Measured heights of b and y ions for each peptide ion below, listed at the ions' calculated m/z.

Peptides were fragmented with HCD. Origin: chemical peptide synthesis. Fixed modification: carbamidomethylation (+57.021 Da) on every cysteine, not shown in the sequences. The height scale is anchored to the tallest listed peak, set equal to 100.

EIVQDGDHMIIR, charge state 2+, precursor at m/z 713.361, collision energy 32
175.119 = 35% = y1; 243.134 = 100% = b2; 288.203 = 21% = y2
342.202 = 13% = b3; 401.287 = 20% = y3; 421.221 = 13% = y7(2+)
478.735 = 12% = y8(2+); 532.328 = 19% = y4; 542.764 = 31% = y9(2+)
592.298 = 86% = y10(2+); 648.840 = 7% = y11(2+); 669.386 = 70% = y5
784.413 = 6% = y6; 841.435 = 68% = y7; 894.395 = 4% = b8
956.462 = 100% = y8; 1025.436 = 5% = b9; 1084.520 = 83% = y9
1138.520 = 6% = b10; 1183.589 = 53% = y10; 1251.604 = 6% = b11

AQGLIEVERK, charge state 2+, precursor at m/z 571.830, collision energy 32
147.113 = 6% = y1; 200.103 = 68% = b2; 257.124 = 71% = b3
303.214 = 16% = y2; 330.687 = 1% = y5(2+); 370.208 = 21% = b4
387.229 = 7% = y6(2+); 432.257 = 11% = y3; 443.771 = 4% = y7(2+)
472.282 = 24% = y8(2+); 483.293 = 3% = b5; 498.777 = 1% = b9(2+)
531.325 = 26% = y4; 536.311 = 9% = y9(2+); 612.335 = 1% = b6
660.367 = 65% = y5; 773.452 = 74% = y6; 840.446 = 1% = b8
886.536 = 13% = y7; 943.557 = 100% = y8; 996.547 = 1% = b9
1071.616 = 1% = y9

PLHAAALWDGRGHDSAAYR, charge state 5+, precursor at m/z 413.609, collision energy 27
174.605 = 12% = b3(2+); 175.119 = 22% = y1; 205.113 = 6% = y3(2+)
210.124 = 26% = b4(2+); 211.144 = 8% = b2; 245.642 = 32% = b5(2+)
281.161 = 10% = b6(2+); 337.703 = 4% = b7(2+); 338.182 = 32% = y2
348.203 = 50% = b3; 363.844 = 85% = y10(3+); 402.187 = 3% = y11(3+)
409.219 = 100% = y3; 419.240 = 32% = b4; 461.574 = 12% = b13(3+)
464.213 = 29% = y12(3+); 480.257 = 76% = y4; 488.256 = 15% = b9(2+)
490.277 = 18% = b5; 499.916 = 12% = b14(3+); 501.908 = 26% = y13(3+)
525.587 = 13% = y14(3+); 528.927 = 7% = b15(3+); 545.263 = 34% = y10(2+)
549.266 = 13% = y15(3+); 561.314 = 51% = b6; 567.289 = 54% = y5
602.776 = 73% = y11(2+); 674.398 = 27% = b7; 682.315 = 15% = y6
695.816 = 95% = y12(2+); 752.358 = 13% = y13(2+); 787.877 = 4% = y14(2+)

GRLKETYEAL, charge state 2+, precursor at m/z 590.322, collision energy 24
132.102 = 5% = y1; 203.139 = 12% = y2; 214.130 = 2% = b2
327.214 = 2% = b3; 332.182 = 4% = y3; 343.203 = 1% = b6(2+)
424.735 = 4% = b7(2+); 455.309 = 6% = b4; 489.256 = 48% = b8(2+)
495.245 = 2% = y4; 524.775 = 100% = b9(2+); 584.352 = 7% = b5
596.293 = 2% = y5; 685.399 = 5% = b6; 725.335 = 1% = y6
848.462 = 11% = b7; 966.514 = 2% = y8; 977.505 = 14% = b8
1048.542 = 3% = b9

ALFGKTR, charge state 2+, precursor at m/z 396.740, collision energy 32
175.119 = 23% = y1; 185.128 = 16% = b2; 304.679 = 33% = y5(2+)
361.221 = 8% = y6(2+); 404.262 = 6% = y3; 461.283 = 50% = y4
608.352 = 100% = y5

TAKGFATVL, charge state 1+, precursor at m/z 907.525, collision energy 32
173.092 = 7% = b2; 231.170 = 5% = y2; 301.187 = 15% = b3
358.208 = 44% = b4; 505.277 = 100% = b5; 576.314 = 79% = b6
677.362 = 52% = b7; 735.440 = 46% = y7; 776.430 = 75% = b8
806.477 = 5% = y8

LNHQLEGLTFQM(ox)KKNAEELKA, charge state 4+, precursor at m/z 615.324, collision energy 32
218.150 = 61% = y2; 228.134 = 11% = b2; 331.234 = 25% = y3
365.193 = 21% = b3; 368.193 = 9% = b6(2+); 396.704 = 13% = b7(2+)
484.922 = 14% = y12(3+); 493.252 = 42% = b4; 503.769 = 14% = b9(2+)
518.605 = 30% = y13(3+); 556.299 = 13% = y14(3+); 589.316 = 37% = y10(2+)
589.319 = 37% = y5; 600.314 = 19% = b15(3+); 606.336 = 44% = b5
641.333 = 13% = b11(2+); 653.345 = 21% = y11(2+); 660.356 = 18% = y6
726.879 = 52% = y12(2+); 735.378 = 30% = b6; 774.399 = 24% = y7
777.403 = 100% = y13(2+); 778.898 = 19% = b13(2+); 782.402 = 14% = y20(3+)
792.400 = 78% = b7; 862.456 = 30% = y15(2+); 902.494 = 12% = y8
905.484 = 35% = b8

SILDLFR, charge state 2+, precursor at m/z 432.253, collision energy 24
175.119 = 1% = y1; 201.123 = 34% = b2; 314.207 = 3% = b3
322.187 = 3% = y2; 332.195 = 6% = y5(2+); 388.737 = 1% = y6(2+)
429.234 = 1% = b4; 435.271 = 8% = y3; 542.318 = 1% = b5
550.298 = 24% = y4; 663.382 = 100% = y5; 776.466 = 1% = y6

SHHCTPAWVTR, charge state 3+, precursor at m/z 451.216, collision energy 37
175.119 = 100% = y1; 225.098 = 24% = b2; 276.167 = 44% = y2
362.157 = 29% = b3; 375.235 = 49% = y3; 522.188 = 7% = b4
561.314 = 79% = y4; 623.235 = 4% = b5; 632.352 = 45% = y5
729.404 = 30% = y6

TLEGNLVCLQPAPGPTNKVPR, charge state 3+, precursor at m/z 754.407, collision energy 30
175.119 = 9% = y1; 215.139 = 51% = b2; 272.172 = 31% = y2
344.182 = 9% = b3; 371.240 = 9% = y3; 401.203 = 3% = b4
406.243 = 8% = y7(2+); 434.754 = 4% = y8(2+); 483.280 = 80% = y9(2+)
499.335 = 3% = y4; 515.246 = 5% = b5; 518.799 = 7% = y10(2+)
567.325 = 36% = y11(2+); 628.330 = 11% = b6; 631.354 = 7% = y12(2+)
727.398 = 6% = b7; 767.912 = 38% = y14(2+); 811.478 = 7% = y7
817.446 = 28% = y15(2+); 873.988 = 11% = y16(2+); 887.429 = 10% = b8
931.009 = 9% = y17(2+); 959.520 = 24% = y18(2+); 965.553 = 95% = y9
1024.041 = 48% = y19(2+); 1036.590 = 9% = y10; 1133.643 = 100% = y11
1261.701 = 10% = y12; 1534.816 = 6% = y14

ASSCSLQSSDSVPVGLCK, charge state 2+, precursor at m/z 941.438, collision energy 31
147.113 = 4% = y1; 159.076 = 2% = b2; 307.143 = 16% = y2
406.139 = 2% = b4; 420.228 = 3% = y3; 477.249 = 24% = y4
493.171 = 3% = b5; 576.317 = 3% = y5; 606.255 = 2% = b6
673.370 = 100% = y6; 734.314 = 4% = b7; 772.439 = 3% = y7
821.346 = 2% = b8; 859.471 = 7% = y8; 908.378 = 1% = b9
974.498 = 6% = y9; 1061.530 = 12% = y10; 1110.437 = 2% = b11
1148.562 = 24% = y11; 1209.505 = 2% = b12; 1276.620 = 11% = y12
1389.704 = 5% = y13; 1476.736 = 5% = y14